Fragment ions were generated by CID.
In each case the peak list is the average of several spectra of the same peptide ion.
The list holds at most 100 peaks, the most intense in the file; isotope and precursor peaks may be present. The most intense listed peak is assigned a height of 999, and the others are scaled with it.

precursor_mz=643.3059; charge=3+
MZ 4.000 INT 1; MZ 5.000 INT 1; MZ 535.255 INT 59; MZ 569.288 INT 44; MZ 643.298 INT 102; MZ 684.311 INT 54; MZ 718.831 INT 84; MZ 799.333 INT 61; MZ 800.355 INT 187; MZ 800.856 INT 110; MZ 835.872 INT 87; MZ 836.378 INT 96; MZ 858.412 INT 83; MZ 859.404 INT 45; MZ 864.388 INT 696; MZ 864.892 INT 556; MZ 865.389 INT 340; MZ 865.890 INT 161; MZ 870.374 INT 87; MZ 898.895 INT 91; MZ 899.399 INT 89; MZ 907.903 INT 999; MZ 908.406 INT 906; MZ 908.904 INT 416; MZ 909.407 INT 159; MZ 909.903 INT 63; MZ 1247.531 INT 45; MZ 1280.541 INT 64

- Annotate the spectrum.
  569.288 (y5), 684.311 (y6), 799.333 (y7), 870.374 (y8), 1280.541 (y12), 718.831 (y13^2), 800.355 (y14^2), 835.872 (y15^2), 864.388 (y16^2), 907.903 (y17^2), 898.895 (y17-18^2), 643.298 (p^3), 800.856 (y14^2 iso1), 836.378 (y15^2 iso1), 864.892 (y16^2 iso1), 865.389 (y16^2 iso2), 865.890 (y16^2 iso3), 899.399 (y17-18^2 iso1), 908.406 (y17^2 iso1), 908.904 (y17^2 iso2), 909.407 (y17^2 iso3)

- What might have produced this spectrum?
  ISGAYRPPTDADDTFSSK
How sure: almost certain
Could also be: -

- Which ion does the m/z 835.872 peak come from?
  m/z 835.872 is assigned as y15^2, that is, the last 15 residues (AYRPPTDADDTFSSK), charge 2+.